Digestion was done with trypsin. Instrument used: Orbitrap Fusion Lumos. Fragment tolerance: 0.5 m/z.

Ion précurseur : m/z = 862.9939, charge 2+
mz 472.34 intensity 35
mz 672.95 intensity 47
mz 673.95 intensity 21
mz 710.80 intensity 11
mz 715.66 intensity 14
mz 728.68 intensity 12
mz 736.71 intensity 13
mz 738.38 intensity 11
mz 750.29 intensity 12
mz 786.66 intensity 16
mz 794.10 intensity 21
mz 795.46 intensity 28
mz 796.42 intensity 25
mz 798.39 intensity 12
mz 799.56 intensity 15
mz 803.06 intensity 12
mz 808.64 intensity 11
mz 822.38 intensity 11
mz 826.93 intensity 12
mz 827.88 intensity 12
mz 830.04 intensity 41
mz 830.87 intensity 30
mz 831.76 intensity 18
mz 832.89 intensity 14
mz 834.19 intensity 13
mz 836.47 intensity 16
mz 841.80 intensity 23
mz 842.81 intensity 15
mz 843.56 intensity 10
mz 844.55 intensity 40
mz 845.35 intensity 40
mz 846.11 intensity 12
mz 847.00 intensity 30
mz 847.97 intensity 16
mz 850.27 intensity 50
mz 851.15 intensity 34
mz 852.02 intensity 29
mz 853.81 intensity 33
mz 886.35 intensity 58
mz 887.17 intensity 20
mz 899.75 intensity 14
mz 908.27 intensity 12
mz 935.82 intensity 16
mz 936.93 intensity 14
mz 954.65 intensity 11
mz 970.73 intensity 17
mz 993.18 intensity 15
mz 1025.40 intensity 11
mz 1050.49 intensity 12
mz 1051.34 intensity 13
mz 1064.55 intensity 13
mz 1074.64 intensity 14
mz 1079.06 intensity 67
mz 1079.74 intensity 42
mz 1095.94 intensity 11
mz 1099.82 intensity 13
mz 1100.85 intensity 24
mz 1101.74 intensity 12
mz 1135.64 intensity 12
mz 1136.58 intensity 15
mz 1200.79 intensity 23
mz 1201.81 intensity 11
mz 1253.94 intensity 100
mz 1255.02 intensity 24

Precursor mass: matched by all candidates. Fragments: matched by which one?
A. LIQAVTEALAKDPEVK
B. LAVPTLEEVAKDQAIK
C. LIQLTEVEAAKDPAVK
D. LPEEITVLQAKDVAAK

LIQAVTEALAKDPEVK, option A.

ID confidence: 99%
Ions assigned:
b12	1253.94
y4	472.34
parent-H2O(2+)	853.81
b12 iso1	1255.02
y11	1200.79
y9	970.73
y7	786.66
y8	899.75
y6	715.66
y10	1099.82
y14(2+)	750.29
b7-NH3	738.38
b8-H2O	808.64
y11 iso1	1201.81